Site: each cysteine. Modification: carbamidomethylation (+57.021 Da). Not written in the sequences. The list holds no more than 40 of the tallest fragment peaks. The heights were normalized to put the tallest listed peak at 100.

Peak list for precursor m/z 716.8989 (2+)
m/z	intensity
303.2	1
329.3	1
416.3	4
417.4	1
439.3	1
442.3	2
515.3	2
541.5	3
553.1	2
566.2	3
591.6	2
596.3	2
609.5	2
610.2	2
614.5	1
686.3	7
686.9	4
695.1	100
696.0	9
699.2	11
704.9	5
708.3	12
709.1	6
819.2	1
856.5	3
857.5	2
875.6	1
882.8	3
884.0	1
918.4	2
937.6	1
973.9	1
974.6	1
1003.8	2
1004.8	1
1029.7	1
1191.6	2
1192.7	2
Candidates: {"[Delta:H(2)C(2)]-TNSTFNQVVLKR": "about even, 40%"}
Neutral mass: 1431.783 Da
Annotation:
| m/z | ion |
|---|---|
| 303.2 | y2 |
| 416.3 | y3 |
| 417.4 | y3 13C |
| 515.3 | y4 |
| 553.1 | y9 2+ |
| 856.5 | y7 |
| 857.5 | y7 13C |
| 918.4 | b8 |

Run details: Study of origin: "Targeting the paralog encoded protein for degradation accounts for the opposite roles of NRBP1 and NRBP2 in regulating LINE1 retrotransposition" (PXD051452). Material from Homo sapiens was analysed. Experimental condition: strain: MCF-7; material: cells; extract: immunoprecipitate, in-gel trypsin digest. Cleaved with trypsin. Fragment tolerance: 0.5 m/z.